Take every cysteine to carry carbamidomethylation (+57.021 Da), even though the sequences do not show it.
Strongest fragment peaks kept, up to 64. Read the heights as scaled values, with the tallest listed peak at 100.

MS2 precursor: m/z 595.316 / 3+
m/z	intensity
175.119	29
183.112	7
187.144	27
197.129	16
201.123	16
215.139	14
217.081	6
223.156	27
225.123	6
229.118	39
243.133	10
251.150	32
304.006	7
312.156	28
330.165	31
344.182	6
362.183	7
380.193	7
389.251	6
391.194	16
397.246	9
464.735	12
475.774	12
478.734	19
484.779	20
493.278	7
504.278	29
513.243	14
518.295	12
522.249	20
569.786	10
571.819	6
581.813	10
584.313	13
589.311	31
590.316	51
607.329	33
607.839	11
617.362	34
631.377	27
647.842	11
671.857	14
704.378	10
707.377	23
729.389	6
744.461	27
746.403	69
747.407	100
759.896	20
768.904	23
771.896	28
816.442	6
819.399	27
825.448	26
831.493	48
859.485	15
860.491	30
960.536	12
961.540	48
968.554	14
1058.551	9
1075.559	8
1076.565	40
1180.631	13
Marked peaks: {"175.119": "y1", "225.123": "b2-NH3", "571.819": "y9 2+", "589.311": "p-H2O 3+", "671.857": "y11 2+", "707.377": "y12 2+", "771.896": "y13 2+"}
Ranking: {"QLEAEAQALRQELER": "90%"}
Modifications: none | Molecular formula: C74H126N24O27 | Calculated mass: 1782.9224 Da | Explained intensity: 10% | Backbone bonds with an ion: 5 of 14 | Organism: Bos taurus | Stretches of unproven order: Q1-L2, E5-A6, Q7-E14
Another precursor seems to contribute: IDTIEIITDR [z=2] - b2 229.118, b3 330.165, y3 391.194, y4 504.278, y5 617.362, y6 746.403, y7 859.485, y8 960.536, y9 1075.559

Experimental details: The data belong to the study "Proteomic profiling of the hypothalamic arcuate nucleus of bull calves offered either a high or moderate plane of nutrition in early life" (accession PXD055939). Organism of origin: Bos taurus. Sample details: material: hypothalamic arcuate nucleus. enzyme=trypsin. Peptides were fragmented with HCD and the spectra were recorded on Q Exactive HF.